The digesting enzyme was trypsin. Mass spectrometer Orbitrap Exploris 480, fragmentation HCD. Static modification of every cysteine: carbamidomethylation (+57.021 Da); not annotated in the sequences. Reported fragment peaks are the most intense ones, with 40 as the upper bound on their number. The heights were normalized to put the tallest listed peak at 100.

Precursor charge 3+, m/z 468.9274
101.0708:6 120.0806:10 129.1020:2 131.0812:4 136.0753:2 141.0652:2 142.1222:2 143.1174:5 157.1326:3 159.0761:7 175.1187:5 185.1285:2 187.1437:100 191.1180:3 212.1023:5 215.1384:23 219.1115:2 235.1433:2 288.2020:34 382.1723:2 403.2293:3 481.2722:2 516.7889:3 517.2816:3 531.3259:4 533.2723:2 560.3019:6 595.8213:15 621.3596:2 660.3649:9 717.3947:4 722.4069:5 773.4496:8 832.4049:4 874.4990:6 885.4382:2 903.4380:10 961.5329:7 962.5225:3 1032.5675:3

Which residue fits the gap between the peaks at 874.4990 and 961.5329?
Difference 87.0339, in line with serine (S) (residue mass 87.0320).

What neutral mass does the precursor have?
A neutral mass of 1403.760 Da follows from (m/z − 1.00728) × 3.

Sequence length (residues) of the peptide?
It has 13 residues.

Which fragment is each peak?
175.1187 [y1], 288.2020 [y2], 403.2293 [y3], 531.3259 [y4], 660.3649 [y5], 773.4496 [y6], 874.4990 [y7], 961.5329 [y8], 481.2722 [y8++], 1032.5675 [y9], 516.7889 [y9++], 560.3019 [y10++], 595.8213 [y11++], 215.1384 [b2], 187.1437 [a2], 131.0812 [internal AS-CO], 141.0652 [internal AS-H2O], 157.1326 [internal LA-CO], 159.0761 [internal AS], 185.1285 [internal LA]

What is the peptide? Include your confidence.
TLASASTLEKDLR
Probability correct: 99%

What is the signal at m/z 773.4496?
It is y6 at m/z 773.4496: the last 6 residues (LEKDLR), charge 1+.